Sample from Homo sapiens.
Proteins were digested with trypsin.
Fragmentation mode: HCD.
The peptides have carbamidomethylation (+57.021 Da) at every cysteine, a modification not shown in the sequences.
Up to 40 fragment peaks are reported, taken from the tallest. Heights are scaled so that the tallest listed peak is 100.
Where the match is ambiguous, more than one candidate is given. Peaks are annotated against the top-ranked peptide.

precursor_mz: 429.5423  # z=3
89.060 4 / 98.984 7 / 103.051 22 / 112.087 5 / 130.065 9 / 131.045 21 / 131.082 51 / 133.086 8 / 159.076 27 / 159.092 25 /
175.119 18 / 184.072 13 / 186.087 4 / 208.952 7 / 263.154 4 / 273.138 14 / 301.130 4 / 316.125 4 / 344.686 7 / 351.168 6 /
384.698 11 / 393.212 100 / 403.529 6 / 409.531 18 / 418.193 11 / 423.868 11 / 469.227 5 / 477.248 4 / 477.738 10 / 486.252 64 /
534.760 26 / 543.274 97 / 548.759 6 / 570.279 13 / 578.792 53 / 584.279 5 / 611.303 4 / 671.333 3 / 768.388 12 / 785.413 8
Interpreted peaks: 175.12 [y(1) +R], 263.15 [y(4)++ +GHR], 344.69 [y(5)++ +Y], 785.41 [y(6) +P], 393.21 [y(6)++], 486.25 [y(7)++ +W], 543.27 [y(8)++ +N], 578.79 [y(9)++ +A], 131.05 [b(1) +[Carbamyl]-S], 316.13 [b(3) +AN], 671.33 [y(5)-NH3], 768.39 [y(6)-NH3], 384.70 [y(6)-NH3++], 477.74 [y(7)-NH3++], 534.76 [y(8)-NH3++], 570.28 [y(9)-NH3++], 184.07 [b(2)-H2O], 103.05 [a(1)], 423.87 [precursor-NH3+++], 186.09 [internal AN], 301.13 [internal NW], 611.30 [internal PYGHR], 112.09 [R-NH3 immonium], 159.09 [W immonium]
Top candidate: [Carbamyl]-SANWPYGHRR - 0.90
Modifications: carbamylation on the N-terminus
Calculated mass: 1285.6065 Da
From protein: Lysyl oxidase homolog 3 (LOXL3, P58215)
Location: 567-576
Species: Homo sapiens
Measured neutral mass: 1285.605 Da